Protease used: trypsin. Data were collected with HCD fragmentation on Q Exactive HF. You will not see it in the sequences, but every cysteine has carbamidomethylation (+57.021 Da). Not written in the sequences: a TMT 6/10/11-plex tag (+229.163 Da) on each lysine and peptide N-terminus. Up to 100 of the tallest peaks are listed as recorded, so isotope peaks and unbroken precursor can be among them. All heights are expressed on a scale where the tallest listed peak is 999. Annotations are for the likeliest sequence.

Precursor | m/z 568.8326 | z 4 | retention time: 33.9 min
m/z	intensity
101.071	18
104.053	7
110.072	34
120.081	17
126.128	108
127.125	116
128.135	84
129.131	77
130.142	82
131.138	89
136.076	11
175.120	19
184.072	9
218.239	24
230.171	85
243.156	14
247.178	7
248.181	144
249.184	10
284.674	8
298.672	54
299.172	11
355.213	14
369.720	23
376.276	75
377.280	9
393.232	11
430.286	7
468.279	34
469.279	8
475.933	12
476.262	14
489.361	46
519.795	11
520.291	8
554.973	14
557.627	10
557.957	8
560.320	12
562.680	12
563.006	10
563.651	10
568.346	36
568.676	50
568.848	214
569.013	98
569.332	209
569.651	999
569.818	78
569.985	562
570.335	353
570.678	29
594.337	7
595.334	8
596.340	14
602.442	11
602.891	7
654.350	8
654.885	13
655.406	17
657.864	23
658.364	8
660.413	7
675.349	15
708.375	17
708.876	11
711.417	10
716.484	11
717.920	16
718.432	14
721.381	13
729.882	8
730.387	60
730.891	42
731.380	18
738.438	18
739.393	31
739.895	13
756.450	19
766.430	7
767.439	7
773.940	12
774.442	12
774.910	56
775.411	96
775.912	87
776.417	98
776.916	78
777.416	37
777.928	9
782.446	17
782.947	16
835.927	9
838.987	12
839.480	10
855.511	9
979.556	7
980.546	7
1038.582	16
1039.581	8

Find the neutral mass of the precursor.
2271.301 Da = 4 × (m/z − 1.00728).

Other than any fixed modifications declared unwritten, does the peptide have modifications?
Modifications to report: none.

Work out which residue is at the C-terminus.
Lysine (K)

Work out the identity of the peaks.
376.276  y1 +K
489.361  y2 +I
602.442  y3 +I
716.484  y4 +N
602.891  y6²⁺ +KM
660.413  y7²⁺ +D
717.920  y8²⁺ +D
782.446  y9²⁺ +E
838.987  y10²⁺ +L
468.279  b2 +TH
596.340  b3 +Q
298.672  b3²⁺
355.213  b4²⁺ +L
475.933  b8³⁺
835.927  b10²⁺ +MN
557.627  b10³⁺
773.940  y9-NH3²⁺
101.071  imm. Q
104.053  imm. M
110.072  imm. H
230.171  tag ion
126.128  reporter
127.125  reporter
128.135  reporter
129.131  reporter
130.142  reporter
131.138  reporter
299.172  b3²⁺+i
377.280  y1+i
469.279  b2+i
557.957  b10³⁺+i
774.442  y9-NH3²⁺+i
782.947  y9²⁺+i

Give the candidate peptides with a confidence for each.
THQLEDDKMNIIK, 0.99

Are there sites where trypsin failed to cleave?
The number of missed sites is 1: after K8.

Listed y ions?
y1, y2, y3, y4, y6, y7, y8, y9 and y10.